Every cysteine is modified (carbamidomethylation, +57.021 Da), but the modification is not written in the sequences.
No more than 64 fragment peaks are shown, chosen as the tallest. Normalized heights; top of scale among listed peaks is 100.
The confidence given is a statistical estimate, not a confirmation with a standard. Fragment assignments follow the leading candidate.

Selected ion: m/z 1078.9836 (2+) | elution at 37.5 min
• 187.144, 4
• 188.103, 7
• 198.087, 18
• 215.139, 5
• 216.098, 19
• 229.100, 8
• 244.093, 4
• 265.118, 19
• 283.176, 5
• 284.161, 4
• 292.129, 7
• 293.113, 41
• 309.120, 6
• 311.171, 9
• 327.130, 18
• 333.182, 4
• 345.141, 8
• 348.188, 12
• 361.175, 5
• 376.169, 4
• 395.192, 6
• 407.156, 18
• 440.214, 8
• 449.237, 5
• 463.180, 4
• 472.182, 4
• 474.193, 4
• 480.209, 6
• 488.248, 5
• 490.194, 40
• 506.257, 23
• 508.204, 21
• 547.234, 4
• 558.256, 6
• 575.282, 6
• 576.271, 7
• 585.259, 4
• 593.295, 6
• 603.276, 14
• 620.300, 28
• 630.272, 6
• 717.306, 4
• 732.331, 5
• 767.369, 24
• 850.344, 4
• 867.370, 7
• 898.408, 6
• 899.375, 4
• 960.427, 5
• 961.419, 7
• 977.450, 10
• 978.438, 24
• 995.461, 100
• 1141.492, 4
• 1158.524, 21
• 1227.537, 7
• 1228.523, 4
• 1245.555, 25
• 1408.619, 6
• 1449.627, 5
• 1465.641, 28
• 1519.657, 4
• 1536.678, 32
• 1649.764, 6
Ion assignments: 348.188: y3 +SNK, 449.237: y4 +T, 506.257: y5 +G, 620.300: y6 +N, 767.369: y7 +F, 898.408: y8 +M, 995.461: y9 +P, 1158.524: y10 +Y, 1245.555: y11 +S, 1408.619: y12 +Y, 1465.641: y13 +G, 1536.678: y14 +A, 1649.764: y15 +I, 293.113: b2 +YE, 407.156: b3 +N, 508.204: b4 +T, 488.248: y5-H2O, 977.450: y9-H2O, 978.438: y9-NH3, 1141.492: y10-NH3, 1227.537: y11-H2O, 1228.523: y11-NH3, 490.194: b4-H2O, 603.276: b5-H2O, 1519.657: b13-H2O, 265.118: a2, 480.209: a4, 187.144: int. TI-CO, 188.103: int. NT-CO, 198.087: int. NT-H2O, 215.139: int. TI, 216.098: int. NT, 229.100: int. PM, 244.093: int. EN, 292.129: int. AGY, 327.130: int. ENT-H2O, 345.141: int. ENT, 376.169: int. PMF, 547.234: int. PMFNG
Rank 1: YENTIAGYSYPMFNGTSNK
Confidence in the match: near certain
PTMs: none | Monoisotopic mass: 2155.9521 Da | Precursor error: +0.3 ppm | Share of listed intensity explained: 83% | Cleavages seen: 15 of 18 | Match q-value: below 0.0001 | From protein: Endonuclease I (Fjoh_4721, A5FAP8) | Observed mass: 2155.953 Da

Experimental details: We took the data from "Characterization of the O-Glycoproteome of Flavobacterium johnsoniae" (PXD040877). The sample was taken from Flavobacterium johnsoniae UW101. Conditions of this sample: strain: UW101; extract: SDS-PAGE gel bands, trypsin digest. Digest: trypsin. Spectrometer: Orbitrap Fusion Lumos.